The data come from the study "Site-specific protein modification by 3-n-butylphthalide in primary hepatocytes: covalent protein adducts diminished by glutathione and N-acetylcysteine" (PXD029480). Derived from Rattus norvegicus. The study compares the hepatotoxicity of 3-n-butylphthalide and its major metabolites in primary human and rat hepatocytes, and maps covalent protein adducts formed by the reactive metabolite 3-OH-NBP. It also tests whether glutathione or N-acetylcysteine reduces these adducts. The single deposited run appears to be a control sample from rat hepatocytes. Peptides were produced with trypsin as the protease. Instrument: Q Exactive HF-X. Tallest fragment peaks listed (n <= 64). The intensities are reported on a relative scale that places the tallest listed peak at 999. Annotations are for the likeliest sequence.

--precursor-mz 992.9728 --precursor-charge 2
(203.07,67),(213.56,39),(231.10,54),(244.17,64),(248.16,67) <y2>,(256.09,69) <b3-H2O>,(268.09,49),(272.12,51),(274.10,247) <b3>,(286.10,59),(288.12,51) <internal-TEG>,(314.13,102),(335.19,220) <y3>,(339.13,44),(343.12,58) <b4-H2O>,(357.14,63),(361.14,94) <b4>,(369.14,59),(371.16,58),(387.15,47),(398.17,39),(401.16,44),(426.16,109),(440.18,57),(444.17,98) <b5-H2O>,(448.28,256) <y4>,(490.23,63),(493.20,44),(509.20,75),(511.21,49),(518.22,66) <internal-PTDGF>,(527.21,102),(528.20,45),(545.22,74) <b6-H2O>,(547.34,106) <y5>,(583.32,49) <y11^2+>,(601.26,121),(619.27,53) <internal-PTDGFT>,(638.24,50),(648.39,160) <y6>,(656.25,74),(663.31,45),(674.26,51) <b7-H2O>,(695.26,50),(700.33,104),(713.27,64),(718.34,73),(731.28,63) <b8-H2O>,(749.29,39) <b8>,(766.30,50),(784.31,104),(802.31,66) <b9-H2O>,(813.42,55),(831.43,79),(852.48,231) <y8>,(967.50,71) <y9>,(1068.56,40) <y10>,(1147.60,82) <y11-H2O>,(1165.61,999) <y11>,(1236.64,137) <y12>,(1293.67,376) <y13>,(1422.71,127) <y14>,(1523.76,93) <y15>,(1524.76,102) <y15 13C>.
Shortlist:
- SADSTTEGAPTDGFTVLSTK (confidence 0.99)
Mods: none
Formula: C83H133N21O35
Calculated mass: 1983.9273 Da
Mass error: +1.9 ppm
Intensity explained: 65%
Cleavages seen: 15 of 19
Protein match: Core histone macro-H2A.1 (Macroh2a1, Q02874)
Organism: Rattus norvegicus
Observed mass: 1983.931 Da
Cleavage: one end was not made by the enzyme
Stretches of unproven order: S1-D3, G13-F14, T19-K20